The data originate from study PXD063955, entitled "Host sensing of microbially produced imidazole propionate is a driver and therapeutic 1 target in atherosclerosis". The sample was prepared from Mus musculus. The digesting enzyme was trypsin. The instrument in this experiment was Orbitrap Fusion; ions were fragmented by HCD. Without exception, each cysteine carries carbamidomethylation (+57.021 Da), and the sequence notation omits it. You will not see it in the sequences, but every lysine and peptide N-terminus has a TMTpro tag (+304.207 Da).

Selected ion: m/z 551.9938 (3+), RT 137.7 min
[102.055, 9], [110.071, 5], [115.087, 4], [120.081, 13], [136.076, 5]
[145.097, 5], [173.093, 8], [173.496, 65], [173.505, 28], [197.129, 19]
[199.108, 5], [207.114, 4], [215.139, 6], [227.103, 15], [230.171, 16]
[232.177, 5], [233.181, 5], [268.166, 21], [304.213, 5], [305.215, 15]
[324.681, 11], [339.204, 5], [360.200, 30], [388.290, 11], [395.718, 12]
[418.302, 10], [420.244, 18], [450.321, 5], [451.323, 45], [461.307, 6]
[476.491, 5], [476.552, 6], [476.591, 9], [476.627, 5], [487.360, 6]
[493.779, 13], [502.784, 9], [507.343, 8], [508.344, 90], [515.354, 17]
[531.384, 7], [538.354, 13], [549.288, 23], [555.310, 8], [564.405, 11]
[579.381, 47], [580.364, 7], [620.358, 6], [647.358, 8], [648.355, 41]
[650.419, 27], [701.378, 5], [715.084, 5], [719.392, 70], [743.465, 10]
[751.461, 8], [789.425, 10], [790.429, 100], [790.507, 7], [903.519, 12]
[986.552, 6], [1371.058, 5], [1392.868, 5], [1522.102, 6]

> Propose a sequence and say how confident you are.
N(deam)EVAALTAAGK, probability 99%

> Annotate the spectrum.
[(102.055, "immonium E"), (145.097, "int TA-CO"), (173.093, "int TA"), (197.129, "int LT-H2O"), (215.139, "int LT"), (305.215, "cleaved tag"), (420.244, "b1"), (451.323, "y1"), (508.344, "y2"), (549.288, "b2"), (579.381, "y3"), (620.358, "a3"), (648.355, "b3"), (650.419, "y4"), (701.378, "b4-H2O"), (719.392, "b4"), (751.461, "y5"), (790.429, "b5"), (903.519, "b6"), (986.552, "b7-H2O")]

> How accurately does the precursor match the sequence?
m/z calculated: 551.9938. Resulting error: +0.1 ppm.

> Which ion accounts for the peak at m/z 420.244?
The ion observed at m/z 420.244 is b1. It represents the first residue (N), charge 1+.

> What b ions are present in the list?
b1, b2, b3, b4, b5 and b6.

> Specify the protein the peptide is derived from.
ATP synthase F(1) complex subunit gamma, mitochondrial (Atp5f1c, Q91VR2), residues 116 to 126.